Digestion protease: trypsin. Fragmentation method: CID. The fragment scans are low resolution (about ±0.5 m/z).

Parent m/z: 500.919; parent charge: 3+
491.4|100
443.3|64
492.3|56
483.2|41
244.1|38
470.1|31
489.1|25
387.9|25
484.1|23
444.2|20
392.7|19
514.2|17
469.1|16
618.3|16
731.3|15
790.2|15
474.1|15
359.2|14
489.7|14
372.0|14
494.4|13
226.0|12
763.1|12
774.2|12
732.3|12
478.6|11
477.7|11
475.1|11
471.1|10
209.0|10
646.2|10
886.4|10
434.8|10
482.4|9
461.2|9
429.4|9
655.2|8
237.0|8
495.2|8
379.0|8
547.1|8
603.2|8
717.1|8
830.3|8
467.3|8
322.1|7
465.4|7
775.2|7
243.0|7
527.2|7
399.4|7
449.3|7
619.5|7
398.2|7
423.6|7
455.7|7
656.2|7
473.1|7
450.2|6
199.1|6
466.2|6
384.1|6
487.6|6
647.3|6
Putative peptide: RQLEQENEDLAR (90%)
Modifications: none; Molecular formula: C60H101N21O24; Calculated monoisotopic mass: 1499.7328 Da; Share of listed intensity explained: 10%; Backbone bonds with an ion: 6 of 11
Annotated peaks:
474.1 → y4
603.2 → y5 +E
423.6 → y7++ +EN
487.6 → y8++ +Q
398.2 → b3 +RQL
527.2 → b4 +E
392.7 → b6++ +QE
514.2 → b8++ +NE
359.2 → y3 or y6++